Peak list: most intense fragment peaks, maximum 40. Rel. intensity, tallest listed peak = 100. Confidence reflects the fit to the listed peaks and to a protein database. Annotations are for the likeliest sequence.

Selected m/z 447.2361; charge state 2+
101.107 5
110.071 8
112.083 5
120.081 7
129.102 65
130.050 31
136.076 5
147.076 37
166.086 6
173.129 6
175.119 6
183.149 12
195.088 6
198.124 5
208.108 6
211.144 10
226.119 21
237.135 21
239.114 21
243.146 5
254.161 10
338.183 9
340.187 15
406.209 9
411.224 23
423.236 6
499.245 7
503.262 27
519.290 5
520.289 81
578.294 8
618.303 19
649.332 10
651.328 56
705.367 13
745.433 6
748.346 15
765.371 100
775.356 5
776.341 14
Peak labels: 166.086: y1+ +F, 423.236: y3+ +RT, 520.289: y4+ +P, 651.328: y5+ +M, 765.371: y6+ +N, 243.146: b2+ +KN, 406.209: y3-NH3+, 503.262: y4-NH3+, 748.346: y6-NH3+, 226.119: b2-NH3+, 101.107: a1+, 254.161: PR internal, 499.245: NMPR internal, 120.081: imm(F)
Top candidate: KNMPRTF (prob. 0.99)
PTMs: none | Formula: C39H64N12O10S | Calculated mass: 892.4589 Da | Precursor mass error: -1.4 ppm | Cleavages seen: 5 of 6 | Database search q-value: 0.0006 | Source protein: Acetyl-CoA hydrolase (acer-1, Q18599) | Protein's organism: Caenorhabditis elegans | Observed mass: 892.458 Da | Termini: one end was not made by the enzyme | Order taken from the database: R5-T6

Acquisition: The analysed material came from Caenorhabditis elegans. Experimental condition: strain: syp-4::ha(ie29); gfp::cosa-1(meIs8); genotype: HA-tagged SYP-4, GFP-tagged COSA-1; material: meiotic nuclei from germline; time: young adult (48 hours after L1); medium: peptone-enriched nematode growth medium with E. coli OP50; treatment: bait: anti-HA antibody (SYP-4::HA); extract: anti-HA immunoprecipitation, in-gel digestion. Peptides were produced with chymotrypsin as the protease.